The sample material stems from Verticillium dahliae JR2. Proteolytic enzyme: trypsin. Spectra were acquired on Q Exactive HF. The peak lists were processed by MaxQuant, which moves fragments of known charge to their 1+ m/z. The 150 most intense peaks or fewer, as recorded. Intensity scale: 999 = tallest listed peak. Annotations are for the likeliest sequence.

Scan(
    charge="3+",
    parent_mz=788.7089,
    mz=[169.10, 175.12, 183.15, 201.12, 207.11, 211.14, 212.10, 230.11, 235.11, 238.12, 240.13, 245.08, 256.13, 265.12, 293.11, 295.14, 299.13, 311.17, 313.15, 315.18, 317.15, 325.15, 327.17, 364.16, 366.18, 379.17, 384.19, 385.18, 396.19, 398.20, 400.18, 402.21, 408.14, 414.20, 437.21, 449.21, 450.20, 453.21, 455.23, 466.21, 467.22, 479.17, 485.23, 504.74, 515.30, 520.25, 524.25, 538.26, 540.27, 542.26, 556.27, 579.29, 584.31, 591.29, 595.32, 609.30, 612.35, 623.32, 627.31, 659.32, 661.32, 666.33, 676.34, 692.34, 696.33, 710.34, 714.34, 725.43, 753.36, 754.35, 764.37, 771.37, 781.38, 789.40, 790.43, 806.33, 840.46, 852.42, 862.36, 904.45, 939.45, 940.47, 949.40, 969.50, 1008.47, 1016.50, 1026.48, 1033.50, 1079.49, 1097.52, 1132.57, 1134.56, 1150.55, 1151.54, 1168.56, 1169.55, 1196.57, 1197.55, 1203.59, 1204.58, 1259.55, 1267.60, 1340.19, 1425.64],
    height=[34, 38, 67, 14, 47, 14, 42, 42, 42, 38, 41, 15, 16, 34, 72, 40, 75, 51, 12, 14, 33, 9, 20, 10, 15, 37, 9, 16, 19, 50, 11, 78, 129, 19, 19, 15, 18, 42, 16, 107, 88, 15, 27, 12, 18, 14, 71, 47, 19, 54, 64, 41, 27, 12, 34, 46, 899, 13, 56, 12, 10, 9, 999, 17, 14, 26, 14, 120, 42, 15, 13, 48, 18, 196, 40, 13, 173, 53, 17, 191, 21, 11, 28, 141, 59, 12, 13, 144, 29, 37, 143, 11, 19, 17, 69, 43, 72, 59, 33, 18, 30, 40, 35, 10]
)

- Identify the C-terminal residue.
  Residue: arginine (R).

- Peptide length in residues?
  Residues: 25.

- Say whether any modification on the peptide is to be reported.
  Yes, the peptide is modified: oxidation on M24.

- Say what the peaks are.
  175.12 is y1 +R, 379.17 is y3 +GM(+15.99), 466.21 is y4 +S, 579.29 is y5 +I, 676.34 is y6 +P, 904.45 is y8 +DI, 1033.50 is y9 +E, 1196.57 is y10 +Y, 1267.60 is y11 +A, 230.11 is b3 +AAS, 317.15 is b4 +S, 414.20 is b5 +P, 485.23 is b6 +A, 556.27 is b7 +A, 627.31 is b8 +A, 714.34 is b9 +S, 771.37 is b10 +G, 939.45 is b12 +PA, 1026.48 is b13 +S, 1097.52 is b14 +A, 1168.56 is b15 +A, 315.18 is y3-CH4SO, 402.21 is y4-CH4SO, 515.30 is y5-CH4SO, 612.35 is y6-CH4SO, 659.32 is y6-NH3, 725.43 is y7-CH4SO, 840.46 is y8-CH4SO, 969.50 is y9-CH4SO, 1132.57 is y10-CH4SO, 1203.59 is y11-CH4SO, 212.10 is b3-H2O, 299.13 is b4-H2O, 396.19 is b5-H2O, 467.22 is b6-H2O, 538.26 is b7-H2O, 609.30 is b8-H2O, 696.33 is b9-H2O, 753.36 is b10-H2O, 1008.47 is b13-H2O, 1150.55 is b15-H2O, 169.10 is PA internal, 183.15 is IP-CO internal, 201.12 is IS internal, 207.11 is AY-CO internal, 211.14 is IP internal, 235.11 is AY internal, 238.12 is SPA-H2O internal, 240.13 is PAA internal, 245.08 is ED internal, 256.13 is SPA internal, 265.12 is YE-CO internal, 293.11 is YE internal, 311.17 is PAAA internal, 313.15 is ASGP internal, 327.17 is SPAA internal, 398.20 is PAAAS internal, 408.14 is YED internal, 455.23 is PAAASG internal, 479.17 is AYED internal

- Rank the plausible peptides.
    AASSPAAASGPASAAYEDIPISGM(+15.99)R (confidence 99%)

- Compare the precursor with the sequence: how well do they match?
  Against the calculated m/z of 788.7094, the error is -0.6 ppm.